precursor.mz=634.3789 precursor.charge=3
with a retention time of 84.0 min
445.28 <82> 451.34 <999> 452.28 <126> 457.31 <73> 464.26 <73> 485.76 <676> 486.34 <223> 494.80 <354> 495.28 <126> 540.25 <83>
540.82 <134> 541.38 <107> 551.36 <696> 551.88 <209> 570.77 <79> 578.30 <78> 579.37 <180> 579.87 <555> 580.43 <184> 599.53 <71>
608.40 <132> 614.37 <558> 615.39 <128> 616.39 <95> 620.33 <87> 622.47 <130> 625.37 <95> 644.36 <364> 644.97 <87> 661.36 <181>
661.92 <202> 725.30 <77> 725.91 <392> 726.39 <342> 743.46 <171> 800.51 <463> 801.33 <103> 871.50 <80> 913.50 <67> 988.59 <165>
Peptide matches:
* [TMTpro]-LTTPATVLGEYK[TMTpro]	99%
Mods: a TMTpro tag on the N-terminus and a TMTpro tag on K12
Formula: C75[13C]14H147N15[15N]4O25
Precursor error: -0.9 ppm
Intensity explained: 69%
Cleavages seen: 7 of 11
Organism: Streptomyces formicae
Precursor neutral mass: 1900.115 Da
Residues whose order the peaks leave open: L1-T3, P4-T6
Fragment assignments: 445.28 = b6++ | 451.34 = y1 | 452.28 = y1 13C | 457.31 = y5++ | 485.76 = b7-H2O++ | 494.80 = b7++ | 551.36 = b8++ | 570.77 = b9-H2O++ | 579.87 = b9++ | 614.37 = y2 | 615.39 = y2 13C | 620.33 = b3 | 644.36 = b10++ | 725.91 = b11++ | 743.46 = y3 | 800.51 = y4 | 801.33 = y4 13C | 871.50 = b6-H2O | 913.50 = y5 | 988.59 = b7

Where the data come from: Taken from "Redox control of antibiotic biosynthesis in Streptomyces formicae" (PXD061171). The specimen is from Streptomyces formicae. Recorded for this sample: material: whole-cell biomass; medium: SFM agar; time: 5 days growth. Enzyme: trypsin. Setup: Orbitrap Eclipse, CID. Fragments were measured at unit resolution, so match them within 0.5 m/z.